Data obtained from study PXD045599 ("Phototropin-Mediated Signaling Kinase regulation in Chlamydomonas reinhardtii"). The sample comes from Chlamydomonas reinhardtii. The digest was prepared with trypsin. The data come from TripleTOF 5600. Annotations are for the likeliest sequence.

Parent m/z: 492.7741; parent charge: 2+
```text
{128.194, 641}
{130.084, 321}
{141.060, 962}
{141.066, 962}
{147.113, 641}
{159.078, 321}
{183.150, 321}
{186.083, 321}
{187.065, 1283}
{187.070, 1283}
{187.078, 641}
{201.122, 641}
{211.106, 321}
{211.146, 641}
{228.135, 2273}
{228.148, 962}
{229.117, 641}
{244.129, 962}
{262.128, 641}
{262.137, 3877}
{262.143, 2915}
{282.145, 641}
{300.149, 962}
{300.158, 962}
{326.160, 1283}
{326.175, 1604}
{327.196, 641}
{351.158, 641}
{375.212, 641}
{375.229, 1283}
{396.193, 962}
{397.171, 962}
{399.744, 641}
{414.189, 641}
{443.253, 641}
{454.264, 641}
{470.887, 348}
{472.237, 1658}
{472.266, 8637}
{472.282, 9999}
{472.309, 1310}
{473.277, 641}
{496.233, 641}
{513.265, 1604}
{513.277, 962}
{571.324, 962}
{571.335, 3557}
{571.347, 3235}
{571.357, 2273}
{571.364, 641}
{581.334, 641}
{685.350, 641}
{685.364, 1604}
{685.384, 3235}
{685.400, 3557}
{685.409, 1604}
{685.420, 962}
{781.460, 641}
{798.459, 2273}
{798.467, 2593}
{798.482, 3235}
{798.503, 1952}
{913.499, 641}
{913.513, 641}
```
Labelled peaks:
- 472.28: y4
- 262.14: y2
- 571.35: y5
- 685.38: y6
- 798.47: y7
- 513.27: b5
- 187.07: b2
- 375.23: y3
- 244.13: y2-H2O
- 300.16: b3
- 396.19: b4-H2O
- 397.17: b4-NH3
- 147.11: y1
- 282.15: b3-H2O
- 399.74: y7^2
- 454.26: y4-H2O
- 496.23: b5-NH3
- 781.46: y7-NH3
- 913.50: y8
- 130.08: y1-NH3
- 159.08: a2
What it could be:
1) ADLNVPLDK, almost certain
Modified residues: none | Theoretical neutral mass: 983.5288 Da | Mass error: +5.0 ppm | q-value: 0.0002 | Neutral mass: 983.534 Da